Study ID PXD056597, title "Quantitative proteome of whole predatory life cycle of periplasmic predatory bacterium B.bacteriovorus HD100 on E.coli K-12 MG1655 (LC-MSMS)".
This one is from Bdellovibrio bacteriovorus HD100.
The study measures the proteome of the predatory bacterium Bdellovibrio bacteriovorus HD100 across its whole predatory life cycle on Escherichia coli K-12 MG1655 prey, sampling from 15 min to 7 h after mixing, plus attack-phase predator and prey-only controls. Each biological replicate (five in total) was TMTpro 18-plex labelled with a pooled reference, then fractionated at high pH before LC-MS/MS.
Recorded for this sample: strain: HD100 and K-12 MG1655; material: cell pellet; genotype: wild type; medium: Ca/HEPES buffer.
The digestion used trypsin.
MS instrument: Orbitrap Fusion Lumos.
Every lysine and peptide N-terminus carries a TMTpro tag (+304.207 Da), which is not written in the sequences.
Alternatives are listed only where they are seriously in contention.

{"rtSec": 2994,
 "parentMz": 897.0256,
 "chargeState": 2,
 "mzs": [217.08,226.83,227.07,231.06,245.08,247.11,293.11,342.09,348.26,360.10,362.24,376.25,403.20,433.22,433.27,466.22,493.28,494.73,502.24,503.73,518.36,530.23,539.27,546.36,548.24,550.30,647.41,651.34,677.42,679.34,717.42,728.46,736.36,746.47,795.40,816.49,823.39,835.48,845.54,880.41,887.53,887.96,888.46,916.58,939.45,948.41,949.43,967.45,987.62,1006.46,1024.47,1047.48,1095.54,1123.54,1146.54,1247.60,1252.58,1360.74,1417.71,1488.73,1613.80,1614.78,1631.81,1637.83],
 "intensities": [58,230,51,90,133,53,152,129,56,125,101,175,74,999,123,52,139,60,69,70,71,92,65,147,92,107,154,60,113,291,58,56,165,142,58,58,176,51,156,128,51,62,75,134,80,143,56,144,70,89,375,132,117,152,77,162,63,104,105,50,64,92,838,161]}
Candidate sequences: {"GGGQIVAAGTPEK": "90%"}
Modified residues: only the fixed ones
Elemental formula: C66[13C]14H135N17[15N]4O24
Monoisotopic mass: 1792.0340 Da
Error: +1.5 ppm
Explained intensity: 5%
Bond coverage: 6 of 12
From protein: UvrABC system protein A (B9G79_07030, A0A1Z3N784)
Protein's organism: Bdellovibrio bacteriovorus
Precursor neutral mass: 1792.037 Da
Order not shown by the fragments: G2-I5, G9-T10, P11-K13
What each peak is: 677.42 y3, 835.48 y5, 362.24 b1, 717.42 b5, 816.49 b6, 887.53 b7
Probably co-isolated: GMGEGSGSGVEDDEY [z=2] - 493.28 b2, 550.30 b3, 679.34 b4, 736.36 b5, 823.39 b6, 880.41 b7, 967.45 b8, 1024.47 b9, 1123.54 b10, 1252.58 b11